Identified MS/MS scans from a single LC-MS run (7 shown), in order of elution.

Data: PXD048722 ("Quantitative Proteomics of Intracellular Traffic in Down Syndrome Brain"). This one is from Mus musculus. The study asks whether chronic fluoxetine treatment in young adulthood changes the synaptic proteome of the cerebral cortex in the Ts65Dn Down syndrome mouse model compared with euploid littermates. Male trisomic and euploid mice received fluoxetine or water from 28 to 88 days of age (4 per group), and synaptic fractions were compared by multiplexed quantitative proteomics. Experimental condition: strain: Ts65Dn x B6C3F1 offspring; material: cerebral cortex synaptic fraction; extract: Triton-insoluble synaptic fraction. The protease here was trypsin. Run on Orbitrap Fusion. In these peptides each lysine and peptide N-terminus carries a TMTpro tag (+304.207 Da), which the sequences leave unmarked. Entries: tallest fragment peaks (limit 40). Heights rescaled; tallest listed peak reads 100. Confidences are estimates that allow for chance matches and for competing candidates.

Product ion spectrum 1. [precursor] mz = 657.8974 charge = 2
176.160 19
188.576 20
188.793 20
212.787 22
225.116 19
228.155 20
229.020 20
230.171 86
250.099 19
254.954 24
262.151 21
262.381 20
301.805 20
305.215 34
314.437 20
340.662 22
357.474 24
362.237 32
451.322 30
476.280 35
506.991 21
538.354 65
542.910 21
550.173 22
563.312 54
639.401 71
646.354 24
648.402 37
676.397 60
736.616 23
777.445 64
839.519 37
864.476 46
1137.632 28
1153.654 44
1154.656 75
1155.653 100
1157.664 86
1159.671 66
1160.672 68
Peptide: GNSLTSK
ID confidence: confident
Mods: only the fixed ones
Chemical formula: C44[13C]14H101N11[15N]4O18
Bond coverage: 6 of 6
Fragment ions:
| m/z | ion |
|---|---|
| 305.215 | tag ion |
| 362.237 | b1 |
| 451.322 | y1 |
| 476.280 | b2 |
| 538.354 | y2 |
| 563.312 | b3 |
| 639.401 | y3 |
| 648.402 | a4 |
| 676.397 | b4 |
| 777.445 | b5 |
| 839.519 | y5 |
| 864.476 | b6 |

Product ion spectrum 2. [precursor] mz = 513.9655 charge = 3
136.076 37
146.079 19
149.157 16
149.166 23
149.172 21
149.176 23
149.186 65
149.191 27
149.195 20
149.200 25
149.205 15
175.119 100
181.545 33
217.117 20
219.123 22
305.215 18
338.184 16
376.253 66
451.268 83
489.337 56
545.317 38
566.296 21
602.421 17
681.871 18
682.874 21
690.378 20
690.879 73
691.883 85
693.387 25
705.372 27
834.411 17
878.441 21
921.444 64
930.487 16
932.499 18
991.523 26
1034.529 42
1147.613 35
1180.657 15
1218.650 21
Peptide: AILSERDLYR
ID confidence: confident
Mods: only the fixed ones
Chemical formula: C62[13C]7H115N17[15N]2O20
Bond coverage: 7 of 9
Fragment ions:
| m/z | ion |
|---|---|
| 136.076 | imm. Y |
| 175.119 | y1 |
| 305.215 | tag ion |
| 338.184 | y2 |
| 376.253 | b1 |
| 451.268 | y3 |
| 489.337 | b2 |
| 545.317 | b7 2+ |
| 566.296 | y4 |
| 602.421 | b3 |
| 705.372 | y5-NH3 |
| 834.411 | y6-NH3 |
| 921.444 | y7-NH3 |
| 1034.529 | y8-NH3 |
| 1147.613 | y9-NH3 |

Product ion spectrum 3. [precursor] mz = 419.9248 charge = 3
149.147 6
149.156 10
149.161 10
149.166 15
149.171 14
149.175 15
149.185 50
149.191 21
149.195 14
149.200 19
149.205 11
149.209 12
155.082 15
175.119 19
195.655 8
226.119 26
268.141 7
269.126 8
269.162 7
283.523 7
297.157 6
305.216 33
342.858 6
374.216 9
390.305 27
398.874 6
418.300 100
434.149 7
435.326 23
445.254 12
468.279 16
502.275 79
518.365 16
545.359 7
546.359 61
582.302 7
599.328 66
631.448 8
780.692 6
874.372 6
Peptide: LQLPGAAQR
ID confidence: confident
Mods: only the fixed ones
Chemical formula: C49[13C]7H97N15[15N]2O15
Bond coverage: 7 of 8
Fragment ions:
| m/z | ion |
|---|---|
| 155.082 | internal PG |
| 175.119 | y1 |
| 226.119 | internal PGA |
| 297.157 | internal PGAA |
| 305.216 | tag ion |
| 374.216 | y3 |
| 390.305 | a1 |
| 418.300 | b1 |
| 445.254 | y4 |
| 502.275 | y5 |
| 518.365 | a2 |
| 546.359 | b2 |
| 582.302 | y6-NH3 |
| 599.328 | y6 |
| 631.448 | a3 |

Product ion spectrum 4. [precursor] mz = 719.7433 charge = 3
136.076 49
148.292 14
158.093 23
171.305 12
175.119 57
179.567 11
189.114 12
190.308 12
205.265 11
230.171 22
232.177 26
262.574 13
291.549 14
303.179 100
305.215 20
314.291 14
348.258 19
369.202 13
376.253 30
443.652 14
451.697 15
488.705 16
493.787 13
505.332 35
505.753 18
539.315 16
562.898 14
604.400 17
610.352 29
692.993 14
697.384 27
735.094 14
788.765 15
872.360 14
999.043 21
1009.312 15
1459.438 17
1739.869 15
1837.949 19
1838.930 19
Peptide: AYASPAKLESIDGAR
ID confidence: fairly confident
Mods: only the fixed ones
Chemical formula: C83[13C]14H159N21[15N]4O29
Bond coverage: 6 of 14
Fragment ions:
| m/z | ion |
|---|---|
| 136.076 | imm. Y |
| 158.093 | y1-NH3 |
| 175.119 | y1 |
| 303.179 | y3 |
| 305.215 | tag ion |
| 348.258 | a1 |
| 376.253 | b1 |
| 539.315 | b2 |
| 610.352 | b3 |
| 697.384 | b4 |

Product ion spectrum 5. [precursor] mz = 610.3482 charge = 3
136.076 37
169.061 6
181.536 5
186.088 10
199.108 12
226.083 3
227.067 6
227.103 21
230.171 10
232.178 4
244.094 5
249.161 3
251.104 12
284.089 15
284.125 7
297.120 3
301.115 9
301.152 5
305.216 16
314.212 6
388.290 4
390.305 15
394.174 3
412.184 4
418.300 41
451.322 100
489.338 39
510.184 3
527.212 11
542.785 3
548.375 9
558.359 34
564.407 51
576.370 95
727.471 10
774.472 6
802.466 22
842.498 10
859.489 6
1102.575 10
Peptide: IASPEGQDYLK
ID confidence: confident
Mods: only the fixed ones
Chemical formula: C70[13C]14H135N15[15N]4O25
Bond coverage: 9 of 10
Fragment ions:
| m/z | ion |
|---|---|
| 136.076 | imm. Y |
| 186.088 | internal GQ |
| 199.108 | internal PE-CO |
| 227.103 | internal PE |
| 244.094 | internal QD |
| 284.125 | internal PEG |
| 301.115 | internal GQD |
| 305.216 | tag ion |
| 390.305 | a1 |
| 412.184 | internal PEGQ |
| 418.300 | b1 |
| 451.322 | y1 |
| 489.338 | b2 |
| 527.212 | internal PEGQD |
| 548.375 | a3 |
| 558.359 | b3-H2O |
| 564.407 | y2 |
| 576.370 | b3 |
| 727.471 | y3 |
| 774.472 | a5 |
| 802.466 | b5 |
| 842.498 | y4 |
| 859.489 | b6 |
| 1102.575 | b8 |

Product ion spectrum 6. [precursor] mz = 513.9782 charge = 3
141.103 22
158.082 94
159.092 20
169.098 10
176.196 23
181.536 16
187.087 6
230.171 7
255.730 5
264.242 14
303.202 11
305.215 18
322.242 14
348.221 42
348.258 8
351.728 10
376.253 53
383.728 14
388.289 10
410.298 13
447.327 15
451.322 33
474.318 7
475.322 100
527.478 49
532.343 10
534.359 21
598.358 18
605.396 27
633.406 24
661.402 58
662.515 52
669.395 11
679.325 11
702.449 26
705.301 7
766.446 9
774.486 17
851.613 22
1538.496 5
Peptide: AVWLPAM[+15.9949]K
ID confidence: confident
Mods: oxidation on M7
Chemical formula: C60[13C]14H120N12[15N]4O16S
Bond coverage: 7 of 7
Fragment ions:
| m/z | ion |
|---|---|
| 141.103 | internal PA-CO |
| 159.092 | imm. W |
| 169.098 | internal PA |
| 305.215 | tag ion |
| 348.258 | a1 |
| 351.728 | y4-CH4SO 2+ |
| 376.253 | b1 |
| 383.728 | y4 2+ |
| 447.327 | a2 |
| 451.322 | y1 |
| 475.322 | b2 |
| 534.359 | y2-CH4SO |
| 598.358 | y2 |
| 605.396 | y3-CH4SO |
| 633.406 | a3 |
| 661.402 | b3 |
| 669.395 | y3 |
| 702.449 | y4-CH4SO |
| 766.446 | y4 |
| 774.486 | b4 |

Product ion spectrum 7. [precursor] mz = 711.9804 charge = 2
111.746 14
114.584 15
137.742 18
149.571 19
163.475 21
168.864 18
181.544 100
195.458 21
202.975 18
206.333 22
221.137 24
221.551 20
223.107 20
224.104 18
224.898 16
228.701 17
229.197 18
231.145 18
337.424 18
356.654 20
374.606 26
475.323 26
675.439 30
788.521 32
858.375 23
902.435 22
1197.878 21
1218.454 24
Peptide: GLSLLLAK
ID confidence: fairly confident
Mods: only the fixed ones
Chemical formula: C54[13C]14H121N11[15N]4O16
Bond coverage: 3 of 7
Fragment ions:
| m/z | ion |
|---|---|
| 475.323 | b2 |
| 675.439 | b4 |
| 788.521 | b5 |